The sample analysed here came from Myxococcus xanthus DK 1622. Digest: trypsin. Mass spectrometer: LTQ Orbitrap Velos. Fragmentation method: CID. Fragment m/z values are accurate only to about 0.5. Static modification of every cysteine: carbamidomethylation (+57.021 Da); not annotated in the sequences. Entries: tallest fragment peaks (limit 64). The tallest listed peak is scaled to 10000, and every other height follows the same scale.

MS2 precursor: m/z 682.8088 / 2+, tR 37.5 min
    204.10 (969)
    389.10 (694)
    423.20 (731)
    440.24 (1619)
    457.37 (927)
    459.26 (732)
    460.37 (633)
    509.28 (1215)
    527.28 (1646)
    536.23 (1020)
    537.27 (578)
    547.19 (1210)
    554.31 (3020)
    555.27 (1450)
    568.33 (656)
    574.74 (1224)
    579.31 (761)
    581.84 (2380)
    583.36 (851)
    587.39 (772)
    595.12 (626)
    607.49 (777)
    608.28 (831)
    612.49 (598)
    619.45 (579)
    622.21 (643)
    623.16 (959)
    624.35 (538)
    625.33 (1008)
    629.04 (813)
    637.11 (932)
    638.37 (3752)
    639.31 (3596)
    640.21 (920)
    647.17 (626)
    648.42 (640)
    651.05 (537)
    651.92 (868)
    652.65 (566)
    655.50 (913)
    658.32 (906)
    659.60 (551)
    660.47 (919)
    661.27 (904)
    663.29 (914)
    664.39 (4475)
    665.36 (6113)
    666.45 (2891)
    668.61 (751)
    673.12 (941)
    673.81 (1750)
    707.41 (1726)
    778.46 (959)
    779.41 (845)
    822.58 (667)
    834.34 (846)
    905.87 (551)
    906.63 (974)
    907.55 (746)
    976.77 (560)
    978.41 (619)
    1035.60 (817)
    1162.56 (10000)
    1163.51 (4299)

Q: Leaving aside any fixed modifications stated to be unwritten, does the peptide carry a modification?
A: None to report.

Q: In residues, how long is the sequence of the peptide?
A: Length: 12 residues.

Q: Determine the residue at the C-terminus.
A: It is arginine (R).

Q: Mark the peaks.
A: {"547.19": "y5", "707.41": "y6", "778.46": "y7", "1162.56": "y10", "581.84": "y10++", "587.39": "b5", "658.32": "b6", "459.26": "y4-NH3", "440.24": "b4-H2O", "673.81": "p-H2O++", "1163.51": "y10 M+1"}

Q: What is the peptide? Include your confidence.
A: {"SDRVEACAETAR": "probable"}

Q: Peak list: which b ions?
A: b5 and b6.

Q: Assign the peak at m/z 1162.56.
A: The peak at m/z 1162.56 is y10: the last 10 residues (RVEACAETAR), charge 1+.

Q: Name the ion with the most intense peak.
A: At m/z 1162.56 the ion is y10, which denotes the last 10 residues (RVEACAETAR), charge 1+.